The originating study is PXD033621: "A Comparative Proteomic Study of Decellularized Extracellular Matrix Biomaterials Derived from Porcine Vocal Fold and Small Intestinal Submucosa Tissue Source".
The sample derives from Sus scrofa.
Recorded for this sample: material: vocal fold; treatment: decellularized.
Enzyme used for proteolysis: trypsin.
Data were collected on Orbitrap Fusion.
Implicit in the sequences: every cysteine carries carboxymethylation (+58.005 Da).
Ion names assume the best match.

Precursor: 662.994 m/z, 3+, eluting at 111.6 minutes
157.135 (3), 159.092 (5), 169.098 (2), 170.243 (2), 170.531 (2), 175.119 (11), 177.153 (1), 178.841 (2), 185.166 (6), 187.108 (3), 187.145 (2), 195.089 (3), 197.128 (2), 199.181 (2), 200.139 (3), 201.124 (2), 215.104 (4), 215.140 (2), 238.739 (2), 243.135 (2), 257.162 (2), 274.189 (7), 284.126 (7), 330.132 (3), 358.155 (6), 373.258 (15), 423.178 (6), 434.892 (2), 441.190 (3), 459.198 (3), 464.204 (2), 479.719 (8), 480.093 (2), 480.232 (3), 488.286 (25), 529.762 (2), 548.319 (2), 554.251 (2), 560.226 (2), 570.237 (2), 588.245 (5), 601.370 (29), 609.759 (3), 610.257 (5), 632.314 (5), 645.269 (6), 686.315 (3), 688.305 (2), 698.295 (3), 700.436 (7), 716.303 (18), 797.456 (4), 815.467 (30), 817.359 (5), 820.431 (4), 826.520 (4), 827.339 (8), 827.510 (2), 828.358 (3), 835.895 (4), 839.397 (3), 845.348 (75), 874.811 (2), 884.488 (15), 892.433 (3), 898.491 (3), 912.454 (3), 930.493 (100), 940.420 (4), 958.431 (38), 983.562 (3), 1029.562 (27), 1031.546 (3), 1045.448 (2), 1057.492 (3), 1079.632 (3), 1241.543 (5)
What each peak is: 175.12 y1 +R; 274.19 y2 +V; 373.26 y3 +V; 488.29 y4 +D; 601.37 y5 +L; 700.44 y6 +V; 815.47 y7 +S[Formyl]; 930.49 y8 +D; 1029.56 y9 +V; 195.09 b2 +GH; 358.16 b3 +Y; 459.20 b4 +T; 588.25 b5 +E; 645.27 b6 +G; 716.30 b7 +A; 845.35 b8 +E; 423.18 b8^2; 958.43 b9 +L; 479.72 b9^2; 1057.49 b10 +V; 257.16 y2-NH3; 797.46 y7-H2O; 441.19 b4-H2O; 570.24 b5-H2O; 698.30 b7-H2O; 827.34 b8-H2O; 940.42 b9-H2O; 688.31 a7; 187.11 VD-CO internal; 215.10 VD internal; 215.14 EL-CO internal; 243.14 EL internal; 330.13 VDS[Formyl] internal
Leading candidate: GHYTEGAELVDS[Formyl]VLDVVR
Estimated confidence: 0.90
Next best: nothing close
Matched intensity: 76%; Bond coverage: 16 of 17; Measured neutral mass: 1985.960 Da